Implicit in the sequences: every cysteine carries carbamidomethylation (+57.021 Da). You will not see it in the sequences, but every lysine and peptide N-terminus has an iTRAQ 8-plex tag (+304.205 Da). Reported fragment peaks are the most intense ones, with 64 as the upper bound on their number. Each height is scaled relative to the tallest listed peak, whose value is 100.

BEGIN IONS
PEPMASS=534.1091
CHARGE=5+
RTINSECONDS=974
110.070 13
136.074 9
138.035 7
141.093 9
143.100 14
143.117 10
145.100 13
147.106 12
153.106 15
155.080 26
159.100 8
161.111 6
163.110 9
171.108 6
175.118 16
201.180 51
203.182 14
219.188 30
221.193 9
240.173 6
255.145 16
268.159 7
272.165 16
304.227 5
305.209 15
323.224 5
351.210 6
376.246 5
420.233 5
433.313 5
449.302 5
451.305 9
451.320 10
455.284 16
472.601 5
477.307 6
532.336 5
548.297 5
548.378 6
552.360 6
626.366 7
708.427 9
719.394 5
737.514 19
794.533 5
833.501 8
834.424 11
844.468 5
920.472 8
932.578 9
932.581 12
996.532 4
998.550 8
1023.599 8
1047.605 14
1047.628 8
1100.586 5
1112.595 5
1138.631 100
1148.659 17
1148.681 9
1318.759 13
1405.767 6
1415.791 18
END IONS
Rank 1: KGDNDLPGLTDVEKPR
Estimated probability: 99%
Modified residues: only the fixed ones
Formula: C95[13C]21H196N31[15N]3O36
Intensity explained: 36%
Bond coverage: 13 of 15
Annotated peaks: 175.118 -> y1 | 833.501 -> y4 | 932.581 -> y5 | 1047.605 -> y6 | 1148.659 -> y7 | 1318.759 -> y9 | 1415.791 -> y10 | 737.514 -> b1 | 794.533 -> b2 | 455.284 -> b3^2+ | 1023.599 -> b4 | 1138.631 -> b5 | 626.366 -> b6^2+ | 1405.767 -> b8 | 255.145 -> y2-NH3

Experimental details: Sample organism: Arachis hypogaea. Recorded for this sample: run type: fraction series; material: shell; extract: high-pH reversed-phase peptide fraction; itraq channels: mixed treatment conditions. Protease used: trypsin. Instrument = TripleTOF 5600.